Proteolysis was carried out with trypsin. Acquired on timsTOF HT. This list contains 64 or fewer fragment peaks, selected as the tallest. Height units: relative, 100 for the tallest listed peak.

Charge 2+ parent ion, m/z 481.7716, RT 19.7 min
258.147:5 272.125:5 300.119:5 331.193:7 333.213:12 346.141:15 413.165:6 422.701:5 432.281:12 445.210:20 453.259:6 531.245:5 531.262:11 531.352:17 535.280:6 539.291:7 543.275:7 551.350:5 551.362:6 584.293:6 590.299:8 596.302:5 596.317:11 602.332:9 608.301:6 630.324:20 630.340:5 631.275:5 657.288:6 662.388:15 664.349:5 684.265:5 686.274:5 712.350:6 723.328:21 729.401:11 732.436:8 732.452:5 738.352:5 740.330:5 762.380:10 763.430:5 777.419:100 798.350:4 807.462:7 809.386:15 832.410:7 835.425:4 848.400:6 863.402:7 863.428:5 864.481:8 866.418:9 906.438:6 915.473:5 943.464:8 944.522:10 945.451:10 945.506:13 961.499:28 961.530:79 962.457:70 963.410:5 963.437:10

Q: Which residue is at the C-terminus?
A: Residue: lysine (K).

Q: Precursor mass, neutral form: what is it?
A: The neutral mass is 961.529 Da, from (m/z − 1.00728) × 2.

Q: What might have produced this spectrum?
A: GKDMVVVSK
Chance of being right: 99%

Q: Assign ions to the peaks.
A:
y3	333.213
y4	432.281
y5	531.352
y6	662.388
y7	777.419
y8(2+)	453.259
b5	531.262
b6	630.324
b7	729.401
a6	602.332
int. DMV	346.141
int. DMVV	445.210

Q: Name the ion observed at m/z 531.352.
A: The peak at m/z 531.352 is y5: the last 5 residues (VVVSK), charge 1+.

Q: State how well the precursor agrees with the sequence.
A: The calculated m/z equals 481.7706; accordingly, the error equals +2.1 ppm.